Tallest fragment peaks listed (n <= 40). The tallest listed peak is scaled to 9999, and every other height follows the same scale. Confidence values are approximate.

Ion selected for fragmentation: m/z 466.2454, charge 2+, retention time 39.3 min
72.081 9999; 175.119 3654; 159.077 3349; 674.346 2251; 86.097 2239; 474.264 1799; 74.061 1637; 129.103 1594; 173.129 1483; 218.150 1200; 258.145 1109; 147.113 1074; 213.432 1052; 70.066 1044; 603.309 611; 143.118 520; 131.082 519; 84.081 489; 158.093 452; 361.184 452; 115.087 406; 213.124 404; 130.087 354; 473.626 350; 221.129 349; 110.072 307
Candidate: TGVAELADR
Estimated confidence: very strong
PTMs: none
Molecular formula: C38H66N12O15
Calculated mass: 930.4771 Da
Explained intensity: 73%
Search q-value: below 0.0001
Measured neutral mass: 930.476 Da
Residues the ladder does not order: T1-G2, A7-D8
Peak identities:
175.119	y1
361.184	y3
474.264	y4
603.309	y5
674.346	y6
159.077	b2
258.145	b3
158.093	y1-NH3
74.061	a1
131.082	a2
72.081	immonium V
86.097	immonium L/I

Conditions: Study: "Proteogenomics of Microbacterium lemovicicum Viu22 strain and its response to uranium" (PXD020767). Biological source: Microbacterium sp. LEw-1055. Sample conditions: strain: Viu22. The proteins had been digested by trypsin. Measurements were performed with Q Exactive HF as the instrument.